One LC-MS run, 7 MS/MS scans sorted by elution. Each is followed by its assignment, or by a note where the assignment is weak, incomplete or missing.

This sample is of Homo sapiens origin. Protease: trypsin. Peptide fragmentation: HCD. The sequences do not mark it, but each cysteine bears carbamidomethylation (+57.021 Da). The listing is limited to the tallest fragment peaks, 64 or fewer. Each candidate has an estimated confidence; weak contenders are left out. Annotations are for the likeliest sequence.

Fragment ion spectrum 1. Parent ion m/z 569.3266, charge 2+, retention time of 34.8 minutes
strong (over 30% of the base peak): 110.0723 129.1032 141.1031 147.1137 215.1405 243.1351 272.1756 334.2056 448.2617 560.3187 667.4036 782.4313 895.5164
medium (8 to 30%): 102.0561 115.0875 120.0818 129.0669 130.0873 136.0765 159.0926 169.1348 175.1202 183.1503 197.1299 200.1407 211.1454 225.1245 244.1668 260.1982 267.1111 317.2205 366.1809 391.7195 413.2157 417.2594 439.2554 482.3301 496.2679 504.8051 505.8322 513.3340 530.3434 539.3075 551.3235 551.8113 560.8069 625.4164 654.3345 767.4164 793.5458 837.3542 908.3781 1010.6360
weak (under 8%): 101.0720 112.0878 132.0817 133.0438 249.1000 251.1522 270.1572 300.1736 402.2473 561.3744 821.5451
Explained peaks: y(1) +K (147.11), y(3) +NR (417.26), y(4) +L (530.34), y(5) +H (667.40), y(5)++ (334.21), y(6) +D (782.43), y(6)++ (391.72), y(7) +L (895.52), y(7)++ (448.26), y(8)++ +I (504.81), b(2) +EI (243.14), b(8)++ (496.27), y(1)-H2O (129.10), y(1)-NH3 (130.09), y(7)-H2O++ (439.26), b(2)-H2O (225.12), a(1) (102.06), a(2) (215.14), precursor-H2O++ (560.32), precursor-NH3++ (560.81), internal-HL (251.15), internal-LDH (366.18), immonium H (110.07), immonium R-NH3 (112.09)
Putative peptide: EILDHLNRK
Match confidence: very strong
Intensity explained: 56% | Species: Homo sapiens

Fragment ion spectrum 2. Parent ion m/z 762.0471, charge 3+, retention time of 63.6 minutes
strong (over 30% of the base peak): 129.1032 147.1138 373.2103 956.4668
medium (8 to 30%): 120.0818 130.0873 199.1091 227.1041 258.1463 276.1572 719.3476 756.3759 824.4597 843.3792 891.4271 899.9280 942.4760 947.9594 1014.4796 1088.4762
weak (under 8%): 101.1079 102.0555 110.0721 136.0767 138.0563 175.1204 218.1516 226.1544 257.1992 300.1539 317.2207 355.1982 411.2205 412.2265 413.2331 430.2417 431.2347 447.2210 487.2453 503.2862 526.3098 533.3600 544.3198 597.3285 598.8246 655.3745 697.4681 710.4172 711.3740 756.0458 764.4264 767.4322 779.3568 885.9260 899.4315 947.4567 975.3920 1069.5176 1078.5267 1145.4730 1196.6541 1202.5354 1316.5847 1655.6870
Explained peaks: y(1) +K (147.11), y(2) +E (276.16), y(3) +P (373.21), y(11) (1196.65), y(11)++ (598.82), y(12)++ +I (655.37), y(16)++ (899.43), y(18)++ +DD (1014.48), y(19)++ +K (1078.53), y(19)+++ (719.35), b(2) +KK (257.20), b(2)++ (129.10), b(4) +DD (487.25), b(8) (975.39), b(9) +I (1088.48), b(11) +GG (1202.54), b(15)++ (843.38), b(16)++ +L (899.93), b(17)++ +I (956.47), b(19)++ +PE (1069.52), y(1)-NH3 (130.09), y(2)-H2O (258.15), y(6)-H2O (710.42), y(13)-NH3++ (711.37), b(3)-NH3 (355.20), b(16)-NH3++ (891.43), b(17)-H2O++ (947.46), b(17)-NH3++ (947.96), a(1) (101.11), precursor-H2O+++ (756.05), precursor-NH3+++ (756.38), internal-PE-CO (199.11), internal-PK (226.15), internal-PE (227.10), internal-PKEEL (597.33), immonium E (102.06)
Putative peptide: KKDDDDEEIGGPKEELIPEK
Match confidence: very strong
Intensity explained: 77% | Species: Homo sapiens

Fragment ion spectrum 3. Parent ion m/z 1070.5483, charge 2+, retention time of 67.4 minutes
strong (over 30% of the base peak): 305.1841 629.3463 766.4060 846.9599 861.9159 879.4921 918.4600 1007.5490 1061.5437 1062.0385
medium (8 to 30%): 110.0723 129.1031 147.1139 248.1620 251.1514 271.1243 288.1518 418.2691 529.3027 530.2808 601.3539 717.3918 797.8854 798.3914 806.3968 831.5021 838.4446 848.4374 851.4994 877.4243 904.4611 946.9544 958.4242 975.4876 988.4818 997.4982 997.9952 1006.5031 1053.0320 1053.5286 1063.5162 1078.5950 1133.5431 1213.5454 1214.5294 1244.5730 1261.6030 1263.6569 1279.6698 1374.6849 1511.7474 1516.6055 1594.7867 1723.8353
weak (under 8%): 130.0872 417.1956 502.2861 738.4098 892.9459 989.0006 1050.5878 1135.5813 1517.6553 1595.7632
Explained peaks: y(1) +K (147.11), y(2) +T (248.16), y(3) +G (305.18), y(4) +I (418.27), y(7) +GNQ (717.39), y(8) +C (877.42), y(11) +AGQ (1133.54), y(12) +Q (1261.60), y(13) +I (1374.68), y(14) +H (1511.75), b(2) +MR (288.15), b(3) +E (417.20), b(4) +I (530.28), b(5) +V (629.35), b(6) +H (766.41), b(7) +I (879.49), b(8) +Q (1007.55), b(9) +A (1078.60), b(11) +GQ (1263.66), b(14) +CGN (1594.79), b(14)++ (797.89), b(15)++ +Q (861.92), b(16)++ +I (918.46), b(18)++ +GT (997.50), y(1)-H2O (129.10), y(1)-NH3 (130.09), y(5)-NH3 (529.30), y(12)-NH3 (1244.57), b(2)-NH3 (271.12), b(18)-H2O++ (988.48), a(4) (502.29), a(5) (601.35), a(6) (738.41), a(7) (851.50), a(9) (1050.59), precursor-H2O++ (1061.54), precursor-NH3++ (1062.04), internal-HI (251.15), immonium H (110.07), b(14)++ 13C (798.39), b(18)++ 13C (998.00)
Putative peptide: MREIVHIQAGQCGNQIGTK
Match confidence: very strong
Intensity explained: 72% | Species: Homo sapiens

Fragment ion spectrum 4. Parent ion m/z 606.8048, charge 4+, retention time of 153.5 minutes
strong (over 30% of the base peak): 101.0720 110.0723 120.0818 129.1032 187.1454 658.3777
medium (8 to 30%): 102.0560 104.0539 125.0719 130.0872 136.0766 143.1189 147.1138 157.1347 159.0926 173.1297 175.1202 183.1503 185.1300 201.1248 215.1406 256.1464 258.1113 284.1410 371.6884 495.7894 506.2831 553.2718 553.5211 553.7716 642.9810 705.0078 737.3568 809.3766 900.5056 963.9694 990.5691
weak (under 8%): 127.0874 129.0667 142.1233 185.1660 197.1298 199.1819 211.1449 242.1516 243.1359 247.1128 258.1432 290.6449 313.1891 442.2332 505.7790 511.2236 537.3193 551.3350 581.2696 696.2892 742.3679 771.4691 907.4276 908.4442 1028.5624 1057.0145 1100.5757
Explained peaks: y(1) +K (147.11), y(6) (742.37), y(6)++ (371.69), y(15)++ (907.43), y(16)++ +L (963.97), y(16)+++ (642.98), y(17)++ +W (1057.01), y(17)+++ (705.01), y(18)+++ +P (737.36), y(18)++++ (553.27), b(2) +TI (215.14), b(8)++ (505.78), y(1)-H2O (129.10), y(1)-NH3 (130.09), y(2)-NH3 (258.14), b(2)-H2O (197.13), a(2) (187.15), immonium Q (101.07), immonium E (102.06), immonium M (104.05), immonium H (110.07), immonium W (159.09), b(8)++ 13C (506.28), y(18)++++ 13C (553.52), y(18)++++ 13C2 (553.77)
Putative peptide: TIPWLENRVPEN[+0.9840]TMHAMQQK
Match confidence: moderate
Alternative assignments: TIPWLEN[+0.9840]RVPENTMHAMQQK [very weak]
The fragments leave the site open.
Species: Homo sapiens

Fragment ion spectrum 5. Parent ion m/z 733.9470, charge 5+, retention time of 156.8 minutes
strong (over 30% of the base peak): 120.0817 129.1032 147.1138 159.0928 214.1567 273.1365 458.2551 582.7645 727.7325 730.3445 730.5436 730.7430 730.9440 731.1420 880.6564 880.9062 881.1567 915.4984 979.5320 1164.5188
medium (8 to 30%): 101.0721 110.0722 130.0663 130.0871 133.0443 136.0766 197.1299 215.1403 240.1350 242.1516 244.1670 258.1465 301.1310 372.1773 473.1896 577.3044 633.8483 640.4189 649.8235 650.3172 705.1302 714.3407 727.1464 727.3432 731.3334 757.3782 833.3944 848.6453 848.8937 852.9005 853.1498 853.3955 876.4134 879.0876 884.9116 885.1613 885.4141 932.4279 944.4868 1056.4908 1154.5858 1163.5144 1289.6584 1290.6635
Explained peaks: y(1) +K (147.11), y(10)++ (649.82), y(11)++ +E (714.34), y(20)+++ (833.39), y(21)+++ +H (879.09), y(22)+++ +C (932.43), b(6) (757.38), b(14)++ (876.41), y(1)-H2O (129.10), y(1)-NH3 (130.09), y(2)-H2O (258.15), y(2)-NH3++ (130.07), b(2)-NH3 (240.14), b(2)-H2O++ (120.08), precursor-NH3^5 (730.34), immonium Q (101.07), immonium H (110.07), immonium C(cam) (133.04), precursor-NH3^5 13C (730.54), precursor-NH3^5 13C2 (730.74), precursor-NH3^5 13C3 (730.94)
Putative peptide: KQELEEICHDLEARVEEEEERCQHLQAEK via the M+1 peak
Match confidence: moderate
Alternative assignments: KQELEEICHDLEARVEEEEERCQ[+0.9840]HLQAEK [very weak]; KQELEEICHDLEARVEEEEERCQHLQ[+0.9840]AEK [very weak]
Species: Homo sapiens

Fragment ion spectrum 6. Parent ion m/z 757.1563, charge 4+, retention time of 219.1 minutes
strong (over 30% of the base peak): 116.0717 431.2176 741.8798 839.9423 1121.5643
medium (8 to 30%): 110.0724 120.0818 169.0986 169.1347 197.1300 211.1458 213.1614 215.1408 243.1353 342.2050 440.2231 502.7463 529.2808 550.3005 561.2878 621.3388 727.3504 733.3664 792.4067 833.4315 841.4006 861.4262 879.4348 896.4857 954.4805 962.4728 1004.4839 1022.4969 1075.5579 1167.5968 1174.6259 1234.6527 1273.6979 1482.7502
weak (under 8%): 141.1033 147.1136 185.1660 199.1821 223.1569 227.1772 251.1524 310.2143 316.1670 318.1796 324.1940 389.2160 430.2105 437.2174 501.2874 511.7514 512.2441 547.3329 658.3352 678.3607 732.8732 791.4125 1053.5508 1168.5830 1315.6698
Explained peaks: y(1) +K (147.11), y(3) +GN (318.18), y(4) +A (389.22), y(8) (727.35), y(9) +N (841.40), y(10) +I (954.48), y(11) +V (1053.55), y(12) +N (1167.60), y(15) +PAF (1482.75), y(15)++ (741.88), y(16)++ +V (791.41), y(17)++ +P (839.94), y(18)++ +L (896.49), b(2) +HI (251.15), b(11) (1121.56), b(11)++ (561.29), b(12) +I (1234.65), y(15)-H2O++ (732.87), y(15)-NH3++ (733.37), a(2) (223.16), internal-PA-CO (141.10), internal-PA (169.10), internal-PV-CO (169.13), internal-VI-CO (185.17), internal-PV (197.13), internal-LI-CO (199.18), internal-LP (211.15), internal-VI (213.16), internal-LI (227.18), internal-LPV (310.21), internal-PAF (316.17), internal-DLI (342.21), internal-PAFN (430.21), internal-PAFNV (529.28), immonium H (110.07), immonium F (120.08)
Putative peptide: HIAQLAGN[+0.9840]SDLILPVPAFNVINGGSHAGNK
Match confidence: weak
Alternative assignments: HIAQ[+0.9840]LAGNSDLILPVPAFNVINGGSHAGNK [very weak]
The fragments leave the site open.
Species: Homo sapiens

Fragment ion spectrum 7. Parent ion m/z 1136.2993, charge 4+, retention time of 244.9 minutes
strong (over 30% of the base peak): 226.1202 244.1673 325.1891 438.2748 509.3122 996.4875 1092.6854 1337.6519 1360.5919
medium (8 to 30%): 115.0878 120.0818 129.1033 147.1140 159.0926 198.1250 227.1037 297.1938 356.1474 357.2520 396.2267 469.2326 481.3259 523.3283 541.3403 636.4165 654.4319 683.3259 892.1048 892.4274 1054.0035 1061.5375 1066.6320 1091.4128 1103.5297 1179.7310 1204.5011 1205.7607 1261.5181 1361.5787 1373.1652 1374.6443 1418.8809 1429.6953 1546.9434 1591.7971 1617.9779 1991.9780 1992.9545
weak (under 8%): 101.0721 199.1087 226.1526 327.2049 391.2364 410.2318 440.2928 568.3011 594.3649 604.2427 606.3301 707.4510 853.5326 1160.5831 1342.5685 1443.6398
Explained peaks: y(1) +K (147.11), y(2) +P (244.17), y(3) +F (391.24), y(5) +SQ (606.33), y(17) (1991.98), y(17)++ (996.49), y(18)++ +D (1054.00), y(19)++ +V (1103.53), y(23)++ (1337.65), y(23)+++ (892.10), y(24)++ +A (1373.17), y(25)++ +I (1429.70), y(28)++ +PQV (1591.80), y(28)+++ (1061.54), b(5) (604.24), b(9) (1091.41), b(10) +L (1204.50), b(11) +G (1261.52), b(12) +V (1360.59), y(1)-H2O (129.10), b(12)-H2O (1342.57), internal-VPQ (325.19), internal-PEE (356.15), internal-PQVI (438.27), internal-PEEI (469.23), internal-PQVIA (509.31), internal-PEEIV (568.30), internal-PEEIVD (683.33), immonium Q (101.07), immonium F (120.08), immonium W (159.09)
Putative peptide: EAM[+15.9949]QQADDWLGVPQVIAPEEIVDPNVDEHSVMTYLSQFPK
Match confidence: strong
Intensity explained: 56% | Species: Homo sapiens